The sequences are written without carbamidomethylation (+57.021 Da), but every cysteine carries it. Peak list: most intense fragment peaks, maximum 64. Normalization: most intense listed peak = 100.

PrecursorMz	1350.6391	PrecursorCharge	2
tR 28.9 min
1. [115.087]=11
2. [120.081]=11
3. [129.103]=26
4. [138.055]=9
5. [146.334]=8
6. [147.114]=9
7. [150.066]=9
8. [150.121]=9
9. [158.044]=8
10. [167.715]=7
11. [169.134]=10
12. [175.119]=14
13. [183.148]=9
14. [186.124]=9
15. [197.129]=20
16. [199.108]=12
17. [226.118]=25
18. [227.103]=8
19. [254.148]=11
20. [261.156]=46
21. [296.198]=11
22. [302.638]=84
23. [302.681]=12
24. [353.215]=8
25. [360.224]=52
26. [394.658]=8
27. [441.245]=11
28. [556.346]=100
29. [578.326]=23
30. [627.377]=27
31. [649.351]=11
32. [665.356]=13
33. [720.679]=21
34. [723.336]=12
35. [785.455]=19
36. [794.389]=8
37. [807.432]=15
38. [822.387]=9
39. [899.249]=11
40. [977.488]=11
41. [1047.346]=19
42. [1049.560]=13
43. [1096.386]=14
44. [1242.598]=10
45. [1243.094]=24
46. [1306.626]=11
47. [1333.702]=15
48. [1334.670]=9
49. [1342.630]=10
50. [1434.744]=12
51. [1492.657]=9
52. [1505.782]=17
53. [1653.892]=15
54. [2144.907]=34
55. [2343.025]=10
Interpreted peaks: 556.346 (y6) | 360.224 (y4) | 261.156 (y3) | 2144.907 (b22) | 627.377 (y7) | 129.103 (y1-H2O) | 1243.094 (y26(2+) isotope) | 785.455 (y9) | 1505.782 (y16) | 1333.702 (y14) | 1096.386 (b11) | 1049.560 (y11) | 1434.744 (y15) | 120.081 (imm F) | 296.198 (internal PVV) | 1242.598 (y26(2+)) | 186.124 (y2-H2O) | 147.114 (y1) | 353.215 (internal PVVG)
Peptide call: TDSEGGFESDAVATANVLESAAPVVGGK plus a sodium ion in place of a proton (+21.982 Da), site not determined
Est. probability: 40%

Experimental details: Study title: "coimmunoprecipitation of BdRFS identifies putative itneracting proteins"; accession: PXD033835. Source organism: Brachypodium distachyon. Experimental condition: material: leaf; health: healthy; extract: co-immunoprecipitation eluate, in-gel trypsin digest. The peptides come from proteins digested with trypsin. Which instrument and fragmentation? Q Exactive HF and HCD.